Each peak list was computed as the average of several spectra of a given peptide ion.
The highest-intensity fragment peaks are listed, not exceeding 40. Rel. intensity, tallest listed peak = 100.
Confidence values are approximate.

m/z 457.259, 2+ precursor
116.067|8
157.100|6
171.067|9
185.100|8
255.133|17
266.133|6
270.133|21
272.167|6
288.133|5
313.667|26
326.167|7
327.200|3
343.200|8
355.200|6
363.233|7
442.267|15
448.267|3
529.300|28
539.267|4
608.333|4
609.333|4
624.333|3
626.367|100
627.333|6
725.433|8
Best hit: STVPSVAPR - firm, 99%
Mods: none; Bond coverage: 6 of 8
Peak labels: b2-H2O = 171.067; y2-NH3 = 255.133; b3-H2O = 270.133; y2 = 272.167; y6^2+ = 313.667; y3-NH3 = 326.167; y3 = 343.200; y4 = 442.267; prec-H2O^2+ = 448.267; y5 = 529.300; y6-H2O = 608.333; y6-NH3 = 609.333; b7-H2O = 624.333; y6 = 626.367; y7 = 725.433

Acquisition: The sample comes from Rattus norvegicus. Fragmentation type: CID.